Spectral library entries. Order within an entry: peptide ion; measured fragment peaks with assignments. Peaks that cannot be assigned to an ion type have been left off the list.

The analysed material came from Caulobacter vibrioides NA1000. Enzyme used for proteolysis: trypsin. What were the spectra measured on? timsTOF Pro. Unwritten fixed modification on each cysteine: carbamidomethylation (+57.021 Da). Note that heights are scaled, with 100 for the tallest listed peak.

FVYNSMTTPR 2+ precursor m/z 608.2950
219.148 11 a(2)
247.144 9 b(2)
263.138 2 VY internal
272.170 8 y(2)
278.113 6 YN internal
373.220 12 y(3)
410.205 8 b(3)
456.253 4 y(4)-H2O
474.266 40 y(4)
524.249 4 b(4)
526.251 2 y(9)-NH3²⁺
605.305 32 y(5)
611.274 2 b(5)
674.319 6 y(6)-H2O
692.337 61 y(6)
788.376 2 y(7)-H2O
789.352 12 y(7)-NH3
806.381 64 y(7)
951.441 5 y(8)-H2O
952.421 17 y(8)-NH3
969.441 100 y(8)
1068.511 4 y(9)
Conf.: 0.99

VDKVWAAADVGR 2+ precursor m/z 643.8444
228.169 9 KV internal
325.189 13 b(3)-H2O
331.206 41 y(3)
343.196 29 b(3)
424.258 13 b(4)-H2O
442.265 67 b(4)
517.273 24 y(5)
528.293 10 y(10)-NH3²⁺
536.796 20 y(10)²⁺
588.310 62 y(6)
600.348 12 a(5)
628.347 55 b(5)
659.353 28 y(7)
699.385 9 b(6)
845.424 100 y(8)
944.488 22 y(9)
1286.684 94 precursor
Conf.: 0.99